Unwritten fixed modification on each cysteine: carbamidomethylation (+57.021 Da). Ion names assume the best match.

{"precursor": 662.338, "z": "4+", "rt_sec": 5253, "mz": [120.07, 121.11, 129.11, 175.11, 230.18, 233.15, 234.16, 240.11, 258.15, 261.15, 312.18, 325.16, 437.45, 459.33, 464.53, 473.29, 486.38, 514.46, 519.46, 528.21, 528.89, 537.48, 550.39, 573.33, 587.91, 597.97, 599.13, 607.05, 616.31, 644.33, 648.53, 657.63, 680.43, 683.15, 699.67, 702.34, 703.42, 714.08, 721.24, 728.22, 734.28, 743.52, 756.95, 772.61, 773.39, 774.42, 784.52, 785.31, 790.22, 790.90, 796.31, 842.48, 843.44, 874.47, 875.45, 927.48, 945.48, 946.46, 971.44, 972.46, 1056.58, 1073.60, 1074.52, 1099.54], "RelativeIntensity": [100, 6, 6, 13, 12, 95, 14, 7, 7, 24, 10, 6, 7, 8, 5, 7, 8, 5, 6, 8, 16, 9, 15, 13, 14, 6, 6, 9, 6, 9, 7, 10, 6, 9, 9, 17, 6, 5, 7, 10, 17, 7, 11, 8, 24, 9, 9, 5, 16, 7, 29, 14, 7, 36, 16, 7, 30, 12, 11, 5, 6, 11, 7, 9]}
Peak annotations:
120.07  Imm-F
233.15  a2
874.47  y7
945.48  y8
796.31  y21^3
261.15  b2
773.39  y6
702.34  y5
734.28  y19^3
875.45  y7 M+1
587.91  y10^2
842.48  b15-H2O^2
573.33  y4
175.11  y1
946.46  y8 M+1
230.18  y3^2
1073.60  y9
312.18  y2
537.48  y9^2
644.33  y11^2 or y17^3
774.42  y6 M+1
459.33  y3
772.61  y20^3 or y13^2
927.48  y8-H2O
1074.52  y9 M+1
473.29  y8^2
680.43  b12^2
703.42  y5 M+1
1056.58  y9-NH3
616.31  b11^2
Likeliest peptide: FLADLRGETVEQLTQATAENFHR (0.99)
PTMs: none | Formula: C115H180N34O38 | Calculated mass: 2645.3198 Da | Bond coverage: 14 of 22 | Protein match: TatD family hydrolase (N4G62_01010, A0ABU5LKZ5) | Position in protein: 229-251 | Measured neutral mass: 2645.323 Da | Order not fixed by the main ion series: F1-L2, A3-D4, L5-E11

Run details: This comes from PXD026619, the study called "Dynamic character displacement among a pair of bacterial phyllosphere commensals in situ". Species listed for the study: Rhizobium sp. Leaf68 and Sphingomonas sp. Leaf257. Protease used: trypsin. Instrument = Orbitrap Fusion; fragmentation = HCD. Expect fragment mass errors of up to 0.5 m/z.